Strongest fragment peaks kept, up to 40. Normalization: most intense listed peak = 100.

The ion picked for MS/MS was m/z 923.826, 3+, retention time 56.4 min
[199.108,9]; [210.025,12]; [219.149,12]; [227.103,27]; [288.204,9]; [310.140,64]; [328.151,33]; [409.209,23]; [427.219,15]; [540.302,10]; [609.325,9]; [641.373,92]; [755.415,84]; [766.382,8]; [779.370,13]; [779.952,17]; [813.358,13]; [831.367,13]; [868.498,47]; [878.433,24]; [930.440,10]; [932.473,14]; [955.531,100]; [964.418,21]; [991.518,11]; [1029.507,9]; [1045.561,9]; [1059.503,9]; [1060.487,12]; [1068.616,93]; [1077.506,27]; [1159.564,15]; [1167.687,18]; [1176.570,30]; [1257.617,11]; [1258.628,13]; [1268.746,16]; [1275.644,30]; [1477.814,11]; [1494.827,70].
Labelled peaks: y2 = 288.20; y5 = 641.37; y6 = 755.42; y7 = 868.50; y8 = 955.53; y9 = 1068.62; y10 = 1167.69; y13 = 1494.83; b9 = 964.42; b10 = 1077.51; b11 = 1176.57; b12 = 1275.64; y13-NH3 = 1477.81; a2 = 219.15; internal PE-CO = 199.11; internal PE = 227.10; internal PET-H2O = 310.14; internal PET = 328.15; internal VPET = 427.22; internal PETVL = 540.30
Peptide call: FVSLC[Carbamidomethyl]GGENLVVPETVLSLNPQQLR
Certainty: near certain
Modified residues: carbamidomethylation on C5
Calculated mass: 2768.4531 Da
Matched intensity: 76%
Cleavages seen: 11 of 24
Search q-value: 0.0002

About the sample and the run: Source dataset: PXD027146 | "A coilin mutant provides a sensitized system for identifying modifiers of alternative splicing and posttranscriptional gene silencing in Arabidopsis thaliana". Species of origin: Arabidopsis thaliana. Recorded for this sample: strain: Col-0; material: seedlings; time: 2 weeks old. The peptides come from proteins digested with trypsin. Spectra were recorded on Q Exactive using HCD fragmentation.